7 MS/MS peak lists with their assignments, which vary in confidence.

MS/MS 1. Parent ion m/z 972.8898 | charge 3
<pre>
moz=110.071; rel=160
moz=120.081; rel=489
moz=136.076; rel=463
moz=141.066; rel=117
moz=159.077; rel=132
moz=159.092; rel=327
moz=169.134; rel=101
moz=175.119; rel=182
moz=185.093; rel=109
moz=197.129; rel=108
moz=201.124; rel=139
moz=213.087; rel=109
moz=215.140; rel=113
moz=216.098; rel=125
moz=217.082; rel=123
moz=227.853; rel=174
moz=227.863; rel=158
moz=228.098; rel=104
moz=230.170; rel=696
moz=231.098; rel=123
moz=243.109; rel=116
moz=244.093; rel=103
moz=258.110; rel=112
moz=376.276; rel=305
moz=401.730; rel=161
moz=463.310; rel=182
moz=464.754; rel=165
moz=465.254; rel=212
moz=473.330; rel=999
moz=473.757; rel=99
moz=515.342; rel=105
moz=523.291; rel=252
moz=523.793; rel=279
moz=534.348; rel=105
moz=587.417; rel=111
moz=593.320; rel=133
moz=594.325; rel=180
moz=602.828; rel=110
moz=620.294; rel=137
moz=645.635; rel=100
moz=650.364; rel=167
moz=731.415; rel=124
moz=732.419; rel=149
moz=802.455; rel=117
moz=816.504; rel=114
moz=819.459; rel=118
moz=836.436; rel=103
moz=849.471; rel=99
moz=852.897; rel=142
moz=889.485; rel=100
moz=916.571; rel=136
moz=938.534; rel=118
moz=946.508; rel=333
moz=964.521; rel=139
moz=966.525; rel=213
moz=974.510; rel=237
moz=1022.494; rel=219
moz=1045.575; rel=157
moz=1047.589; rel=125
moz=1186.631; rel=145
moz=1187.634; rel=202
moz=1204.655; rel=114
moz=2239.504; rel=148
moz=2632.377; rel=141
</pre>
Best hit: [TMT6plex]-TAITDASGVASLLTTAEAVVTEIPK[TMT6plex], probability 0.90
Cleavages seen: 9 of 24; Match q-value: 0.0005; Species: Drosophila melanogaster; Neutral mass: 2915.648 Da
Labelled peaks:
m/z 216.098: internal ASG
m/z 230.170: whole tag
m/z 376.276: y1
m/z 473.330: y2
m/z 515.342: b3
m/z 731.415: b5
m/z 802.455: b6
m/z 816.504: y5
m/z 889.485: b7
m/z 946.508: b8
m/z 1045.575: b9

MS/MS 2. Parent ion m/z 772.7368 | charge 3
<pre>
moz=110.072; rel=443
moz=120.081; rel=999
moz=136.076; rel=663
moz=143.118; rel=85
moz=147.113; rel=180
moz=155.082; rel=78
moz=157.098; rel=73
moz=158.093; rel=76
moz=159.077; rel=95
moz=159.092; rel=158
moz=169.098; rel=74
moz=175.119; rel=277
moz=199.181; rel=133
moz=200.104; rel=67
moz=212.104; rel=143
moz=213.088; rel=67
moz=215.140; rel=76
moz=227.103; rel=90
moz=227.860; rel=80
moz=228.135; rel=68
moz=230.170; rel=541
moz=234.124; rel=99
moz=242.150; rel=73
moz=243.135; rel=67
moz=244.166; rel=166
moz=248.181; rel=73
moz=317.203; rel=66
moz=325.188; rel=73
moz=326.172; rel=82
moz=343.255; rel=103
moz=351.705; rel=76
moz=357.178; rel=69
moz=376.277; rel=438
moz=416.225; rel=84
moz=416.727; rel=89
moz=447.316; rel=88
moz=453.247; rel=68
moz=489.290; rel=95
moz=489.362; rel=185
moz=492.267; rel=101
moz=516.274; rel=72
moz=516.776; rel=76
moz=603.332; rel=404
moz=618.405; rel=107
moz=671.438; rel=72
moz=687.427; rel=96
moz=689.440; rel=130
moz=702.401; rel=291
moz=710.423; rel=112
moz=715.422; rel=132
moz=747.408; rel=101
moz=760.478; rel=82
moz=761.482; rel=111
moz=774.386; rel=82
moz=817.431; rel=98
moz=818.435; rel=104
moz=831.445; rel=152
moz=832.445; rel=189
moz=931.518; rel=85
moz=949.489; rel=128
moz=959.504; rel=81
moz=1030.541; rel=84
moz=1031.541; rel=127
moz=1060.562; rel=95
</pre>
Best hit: [TMT6plex]-SATNVEQAFMTM[Oxidation]AAEIK[TMT6plex], probability 0.55; or [TMT6plex]-SATNVEQAFM[Oxidation]TMAAEIK[TMT6plex], probability 0.45
Localization is not certain.
Species: Drosophila melanogaster; Neutral mass: 2315.189 Da
Labelled peaks (first sequence):
m/z 120.081: immonium F
m/z 230.170: whole tag
m/z 317.203: b1
m/z 357.178: internal VEQ
m/z 376.277: y1
m/z 489.290: b3
m/z 489.362: y2
m/z 603.332: b4
m/z 618.405: y3
m/z 671.438: y4-H2O
m/z 689.440: y4
m/z 702.401: b5
m/z 760.478: y5
m/z 831.445: b6
m/z 959.504: b7
m/z 1030.541: b8

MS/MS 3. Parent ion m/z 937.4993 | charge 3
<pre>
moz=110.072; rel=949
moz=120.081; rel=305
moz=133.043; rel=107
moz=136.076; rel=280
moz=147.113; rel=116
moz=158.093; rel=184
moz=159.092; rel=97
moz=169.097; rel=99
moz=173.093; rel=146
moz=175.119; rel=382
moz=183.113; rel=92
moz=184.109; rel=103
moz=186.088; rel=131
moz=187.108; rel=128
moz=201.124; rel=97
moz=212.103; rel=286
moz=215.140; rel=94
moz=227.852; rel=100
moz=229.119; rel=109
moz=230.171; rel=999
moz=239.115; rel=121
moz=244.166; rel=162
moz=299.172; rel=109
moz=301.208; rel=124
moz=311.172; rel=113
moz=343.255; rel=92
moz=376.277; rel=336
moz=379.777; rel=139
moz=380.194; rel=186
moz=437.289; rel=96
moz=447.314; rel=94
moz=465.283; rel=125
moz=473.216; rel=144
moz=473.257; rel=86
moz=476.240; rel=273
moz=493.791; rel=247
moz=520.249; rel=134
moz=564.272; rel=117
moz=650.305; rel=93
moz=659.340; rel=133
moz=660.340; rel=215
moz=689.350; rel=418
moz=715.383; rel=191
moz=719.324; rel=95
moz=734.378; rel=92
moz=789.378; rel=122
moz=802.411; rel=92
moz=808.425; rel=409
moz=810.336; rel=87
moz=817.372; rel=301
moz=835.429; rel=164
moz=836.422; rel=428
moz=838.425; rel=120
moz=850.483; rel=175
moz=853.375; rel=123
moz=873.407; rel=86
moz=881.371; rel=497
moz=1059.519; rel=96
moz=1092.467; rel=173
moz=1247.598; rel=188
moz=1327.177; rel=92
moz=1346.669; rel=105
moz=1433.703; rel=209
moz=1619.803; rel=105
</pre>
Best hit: [TMT6plex]-AETEC[Carbamidomethyl]QNTEYQQLLDIK[TMT6plex]IR, probability 0.90
Cleavages seen: 5 of 18; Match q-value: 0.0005; Species: Homo sapiens; Neutral mass: 2809.476 Da
Labelled peaks:
m/z 133.043: immonium C(cam)
m/z 136.076: immonium Y
m/z 158.093: y1-NH3
m/z 175.119: y1
m/z 230.171: whole tag
m/z 301.208: b1
m/z 379.777: y4^2
m/z 437.289: y5^2
m/z 660.340: b4

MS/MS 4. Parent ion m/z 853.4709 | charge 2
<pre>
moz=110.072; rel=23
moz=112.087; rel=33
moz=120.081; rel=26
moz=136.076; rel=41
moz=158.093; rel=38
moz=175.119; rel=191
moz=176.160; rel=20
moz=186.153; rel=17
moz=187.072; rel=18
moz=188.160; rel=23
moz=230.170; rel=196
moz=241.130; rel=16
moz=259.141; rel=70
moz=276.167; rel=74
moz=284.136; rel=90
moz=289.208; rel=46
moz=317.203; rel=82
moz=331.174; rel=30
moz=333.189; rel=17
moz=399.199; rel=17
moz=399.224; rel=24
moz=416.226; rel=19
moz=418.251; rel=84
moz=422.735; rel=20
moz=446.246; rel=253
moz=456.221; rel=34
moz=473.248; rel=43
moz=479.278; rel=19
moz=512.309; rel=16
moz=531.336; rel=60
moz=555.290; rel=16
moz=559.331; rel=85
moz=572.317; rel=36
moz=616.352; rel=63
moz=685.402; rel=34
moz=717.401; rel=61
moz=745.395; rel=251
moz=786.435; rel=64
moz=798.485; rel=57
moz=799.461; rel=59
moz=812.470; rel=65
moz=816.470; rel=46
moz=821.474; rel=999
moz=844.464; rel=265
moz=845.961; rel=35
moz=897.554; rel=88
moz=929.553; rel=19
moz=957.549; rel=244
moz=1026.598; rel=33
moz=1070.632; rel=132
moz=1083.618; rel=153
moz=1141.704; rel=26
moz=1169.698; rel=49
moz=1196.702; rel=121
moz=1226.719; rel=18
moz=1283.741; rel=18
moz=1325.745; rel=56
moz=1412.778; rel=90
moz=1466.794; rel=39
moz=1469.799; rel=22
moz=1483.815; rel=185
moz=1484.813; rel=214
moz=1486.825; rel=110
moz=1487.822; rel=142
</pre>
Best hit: [TMT6plex]-SEIGEVLLVGGM[Oxidation]TR, probability 0.99
Cleavages seen: 13 of 13; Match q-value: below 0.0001; Species: Drosophila melanogaster; Neutral mass: 1704.927 Da
Labelled peaks:
m/z 112.087: immonium R-NH3
m/z 158.093: y1-NH3
m/z 175.119: y1
m/z 230.170: whole tag
m/z 259.141: y2-NH3
m/z 276.167: y2
m/z 289.208: a1
m/z 317.203: b1
m/z 399.224: internal IGEV
m/z 416.226: y4-CH4SO
m/z 418.251: a2
m/z 446.246: b2
m/z 473.248: y5-CH4SO
m/z 531.336: a3
m/z 559.331: b3
m/z 572.317: y6-CH4SO
m/z 616.352: b4
m/z 685.402: y7-CH4SO
m/z 717.401: a5
m/z 745.395: b5
m/z 798.485: y8-CH4SO
m/z 816.470: a6
m/z 821.474: precursor-CH4SO^2
m/z 844.464: b6
m/z 897.554: y9-CH4SO
m/z 929.553: a7
m/z 957.549: b7
m/z 1026.598: y10-CH4SO
m/z 1070.632: b8
m/z 1083.618: y11-CH4SO
m/z 1141.704: a9
m/z 1169.698: b9
m/z 1196.702: y12-CH4SO
m/z 1226.719: b10
m/z 1283.741: b11
m/z 1325.745: y13-CH4SO
m/z 1412.778: b12-H2O

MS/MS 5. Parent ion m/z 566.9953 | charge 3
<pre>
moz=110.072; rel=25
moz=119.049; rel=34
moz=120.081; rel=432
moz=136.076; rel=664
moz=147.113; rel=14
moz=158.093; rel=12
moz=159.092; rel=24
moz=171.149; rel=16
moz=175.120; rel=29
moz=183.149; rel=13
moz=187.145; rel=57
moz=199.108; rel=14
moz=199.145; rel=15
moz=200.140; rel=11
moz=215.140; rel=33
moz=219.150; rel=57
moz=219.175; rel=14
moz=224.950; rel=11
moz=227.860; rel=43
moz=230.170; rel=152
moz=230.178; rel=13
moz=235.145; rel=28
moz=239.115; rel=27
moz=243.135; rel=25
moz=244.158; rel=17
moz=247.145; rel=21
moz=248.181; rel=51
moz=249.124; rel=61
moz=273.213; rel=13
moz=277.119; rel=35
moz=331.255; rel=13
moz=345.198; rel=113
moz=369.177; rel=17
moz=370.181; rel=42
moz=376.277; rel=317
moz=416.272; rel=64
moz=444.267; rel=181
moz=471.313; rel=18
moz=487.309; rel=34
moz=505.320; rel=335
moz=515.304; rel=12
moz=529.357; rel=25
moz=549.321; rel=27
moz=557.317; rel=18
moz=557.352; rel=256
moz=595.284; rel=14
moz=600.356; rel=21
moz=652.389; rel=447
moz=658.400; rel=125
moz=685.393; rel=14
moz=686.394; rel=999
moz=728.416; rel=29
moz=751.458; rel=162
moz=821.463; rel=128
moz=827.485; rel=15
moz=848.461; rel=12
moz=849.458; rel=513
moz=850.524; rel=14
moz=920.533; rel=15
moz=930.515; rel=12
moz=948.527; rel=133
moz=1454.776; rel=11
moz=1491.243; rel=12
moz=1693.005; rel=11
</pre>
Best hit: [TMT6plex]-DVLEYVVFEK[TMT6plex], probability 0.99
Cleavages seen: 9 of 9; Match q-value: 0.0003; Species: Drosophila melanogaster; Neutral mass: 1697.964 Da
Labelled peaks:
m/z 120.081: immonium F
m/z 136.076: immonium Y
m/z 171.149: internal VV-CO
m/z 199.145: internal VV
m/z 215.140: internal LE-CO
m/z 219.150: internal VF-CO
m/z 230.170: whole tag
m/z 243.135: internal LE
m/z 244.158: y2-H2O^2
m/z 247.145: internal VF
m/z 249.124: internal FE-CO
m/z 277.119: internal FE
m/z 345.198: b1
m/z 376.277: y1
m/z 416.272: a2
m/z 444.267: b2
m/z 487.309: y2-H2O
m/z 505.320: y2
m/z 529.357: a3
m/z 557.352: b3
m/z 652.389: y3
m/z 658.400: a4
m/z 686.394: b4
m/z 751.458: y4
m/z 821.463: a5
m/z 849.458: b5
m/z 850.524: y5
m/z 920.533: a6
m/z 930.515: b6-H2O
m/z 948.527: b6

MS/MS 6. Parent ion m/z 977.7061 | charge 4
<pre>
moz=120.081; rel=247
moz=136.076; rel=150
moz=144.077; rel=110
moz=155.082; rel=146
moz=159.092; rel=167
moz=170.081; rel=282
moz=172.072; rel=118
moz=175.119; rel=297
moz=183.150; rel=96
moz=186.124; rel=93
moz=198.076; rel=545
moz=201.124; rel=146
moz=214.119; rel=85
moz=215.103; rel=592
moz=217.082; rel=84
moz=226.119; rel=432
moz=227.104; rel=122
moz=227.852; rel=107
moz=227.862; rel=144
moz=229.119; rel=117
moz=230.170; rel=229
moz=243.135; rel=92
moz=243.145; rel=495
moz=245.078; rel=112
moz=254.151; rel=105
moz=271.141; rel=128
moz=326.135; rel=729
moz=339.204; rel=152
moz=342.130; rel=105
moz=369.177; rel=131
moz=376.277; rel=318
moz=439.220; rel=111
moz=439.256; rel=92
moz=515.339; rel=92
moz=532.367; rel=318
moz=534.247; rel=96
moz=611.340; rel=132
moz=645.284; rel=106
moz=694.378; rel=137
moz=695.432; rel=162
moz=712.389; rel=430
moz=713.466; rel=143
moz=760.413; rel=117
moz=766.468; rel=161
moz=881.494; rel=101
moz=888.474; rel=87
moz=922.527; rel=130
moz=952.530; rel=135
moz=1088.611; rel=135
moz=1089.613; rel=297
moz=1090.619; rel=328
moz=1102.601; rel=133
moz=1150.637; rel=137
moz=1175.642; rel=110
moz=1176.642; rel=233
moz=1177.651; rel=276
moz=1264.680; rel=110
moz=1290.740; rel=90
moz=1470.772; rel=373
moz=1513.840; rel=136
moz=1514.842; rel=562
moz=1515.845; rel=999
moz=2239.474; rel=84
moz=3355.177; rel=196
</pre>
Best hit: [TMT6plex]-YAFTPLLDNPEDEDDEDEEDQFVADAYGVK[TMT6plex], probability 0.90
Cleavages seen: 11 of 29; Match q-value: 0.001; Species: Drosophila melanogaster; Neutral mass: 3906.795 Da
Labelled peaks:
m/z 120.081: immonium F
m/z 136.076: immonium Y
m/z 230.170: whole tag
m/z 342.130: internal PED
m/z 376.277: y1
m/z 439.256: internal PLLD
m/z 515.339: y3-NH3
m/z 532.367: y3
m/z 611.340: b3
m/z 694.378: b4-H2O
m/z 695.432: y4
m/z 712.389: b4
m/z 766.468: y5
m/z 881.494: y6
m/z 922.527: b6
m/z 952.530: y7
m/z 1150.637: b8
m/z 1264.680: b9

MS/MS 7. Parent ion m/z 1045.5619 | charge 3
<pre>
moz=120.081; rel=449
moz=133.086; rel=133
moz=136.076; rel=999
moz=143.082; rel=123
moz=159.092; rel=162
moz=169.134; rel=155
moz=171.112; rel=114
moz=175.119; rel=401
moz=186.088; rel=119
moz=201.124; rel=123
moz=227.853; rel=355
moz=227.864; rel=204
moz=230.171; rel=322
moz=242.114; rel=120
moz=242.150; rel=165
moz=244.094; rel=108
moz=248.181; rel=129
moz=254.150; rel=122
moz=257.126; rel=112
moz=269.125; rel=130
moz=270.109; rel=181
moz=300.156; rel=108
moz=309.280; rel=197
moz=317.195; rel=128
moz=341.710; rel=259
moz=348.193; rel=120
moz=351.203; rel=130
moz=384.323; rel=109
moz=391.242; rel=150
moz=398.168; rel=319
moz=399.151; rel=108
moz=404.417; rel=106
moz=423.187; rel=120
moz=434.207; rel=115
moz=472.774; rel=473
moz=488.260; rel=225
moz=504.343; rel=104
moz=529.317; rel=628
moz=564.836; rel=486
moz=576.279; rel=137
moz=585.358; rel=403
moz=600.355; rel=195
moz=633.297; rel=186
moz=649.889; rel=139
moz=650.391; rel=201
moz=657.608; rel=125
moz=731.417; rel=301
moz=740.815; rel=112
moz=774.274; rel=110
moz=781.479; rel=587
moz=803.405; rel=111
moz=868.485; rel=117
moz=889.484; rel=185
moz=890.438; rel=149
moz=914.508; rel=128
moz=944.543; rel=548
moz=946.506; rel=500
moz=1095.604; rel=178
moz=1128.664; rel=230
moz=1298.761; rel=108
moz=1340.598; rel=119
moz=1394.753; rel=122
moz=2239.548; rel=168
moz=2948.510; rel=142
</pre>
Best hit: [TMT6plex]-VGAGAPVYLAAVM[Oxidation]EYLAAEVLELAGNAAR, probability 0.90
Cleavages seen: 9 of 28; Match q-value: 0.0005; Neutral mass: 3133.664 Da
Labelled peaks:
m/z 136.076: immonium Y
m/z 175.119: y1
m/z 186.088: internal GAG
m/z 230.171: whole tag
m/z 242.150: internal AAV
m/z 257.126: internal NAA
m/z 300.156: internal AEV
m/z 317.195: y3
m/z 348.193: internal YLA
m/z 488.260: y5
m/z 585.358: b5
m/z 781.479: b7
m/z 914.508: y9
m/z 944.543: b8
m/z 1128.664: b10
m/z 1298.761: b12

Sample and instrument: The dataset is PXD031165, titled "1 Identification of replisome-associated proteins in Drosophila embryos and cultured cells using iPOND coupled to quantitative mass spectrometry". Species of origin: Drosophila melanogaster. Conditions of this sample: extract: iPOND streptavidin pull-down of EdU-labelled nascent chromatin; multiplexed conditions: EdU pulse and thymidine chase replicates. Proteins were proteolysed with trypsin. Fragmentation was done with HCD.